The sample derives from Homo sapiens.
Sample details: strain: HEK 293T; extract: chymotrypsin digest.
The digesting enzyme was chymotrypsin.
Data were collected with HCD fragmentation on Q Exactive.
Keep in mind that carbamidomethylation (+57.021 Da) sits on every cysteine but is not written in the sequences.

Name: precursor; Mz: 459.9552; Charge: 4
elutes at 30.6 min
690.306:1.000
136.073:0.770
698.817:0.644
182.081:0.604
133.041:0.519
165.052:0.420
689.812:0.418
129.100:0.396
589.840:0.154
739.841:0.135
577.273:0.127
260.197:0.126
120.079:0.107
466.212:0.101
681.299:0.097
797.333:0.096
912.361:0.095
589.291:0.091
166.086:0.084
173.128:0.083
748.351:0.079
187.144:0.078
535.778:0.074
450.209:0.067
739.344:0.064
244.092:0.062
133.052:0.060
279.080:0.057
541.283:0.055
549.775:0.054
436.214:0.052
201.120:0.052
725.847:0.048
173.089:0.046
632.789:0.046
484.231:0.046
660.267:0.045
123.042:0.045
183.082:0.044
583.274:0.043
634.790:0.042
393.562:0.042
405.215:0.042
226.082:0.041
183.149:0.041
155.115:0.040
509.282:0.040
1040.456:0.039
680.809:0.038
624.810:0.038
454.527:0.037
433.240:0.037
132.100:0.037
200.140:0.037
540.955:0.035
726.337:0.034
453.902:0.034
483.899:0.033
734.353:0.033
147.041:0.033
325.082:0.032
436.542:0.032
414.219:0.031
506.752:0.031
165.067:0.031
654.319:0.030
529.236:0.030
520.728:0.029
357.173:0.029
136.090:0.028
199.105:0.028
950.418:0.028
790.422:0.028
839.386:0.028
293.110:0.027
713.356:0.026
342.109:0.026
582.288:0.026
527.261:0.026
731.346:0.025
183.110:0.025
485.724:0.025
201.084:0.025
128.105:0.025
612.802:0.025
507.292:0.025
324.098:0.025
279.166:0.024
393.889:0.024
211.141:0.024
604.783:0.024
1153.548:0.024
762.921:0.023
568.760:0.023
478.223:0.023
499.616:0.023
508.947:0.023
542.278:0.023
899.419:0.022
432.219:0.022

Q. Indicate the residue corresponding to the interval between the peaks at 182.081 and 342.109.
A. Delta = 160.028; match: cysteine (C) with carbamidomethylation (residue mass 160.031).

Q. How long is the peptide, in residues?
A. Residue count: 15.

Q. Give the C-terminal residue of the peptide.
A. Tyrosine, Y.

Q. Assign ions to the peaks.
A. [(136.073, "imm(Y)"), (182.081, "y1+"), (226.082, "b2-H2O+"), (244.092, "b2+"), (324.098, "y2-H2O+"), (342.109, "y2+"), (357.173, "b3+"), (466.212, "b12+++"), (568.760, "b9-NH3++"), (577.273, "b9++"), (582.288, "b5-H2O+"), (583.274, "b5-NH3+"), (632.789, "b11-NH3++"), (689.812, "b12-H2O++"), (690.306, "b12-NH3++"), (698.817, "b12++"), (739.344, "b13-H2O++"), (739.841, "b13-NH3++"), (748.351, "b13++"), (1153.548, "b9+")]

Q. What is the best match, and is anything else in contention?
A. QDLKDHMREAGDVCY
Assignment confidence: 0.99
Other possibilities: n/a

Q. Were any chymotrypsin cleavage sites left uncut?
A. Yes: after L3 (1 in all).

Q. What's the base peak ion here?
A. Peak m/z 690.306 -> b12-NH3++: the first 12 residues (QDLKDHMREAGD), charge 2+ after loss of ammonia.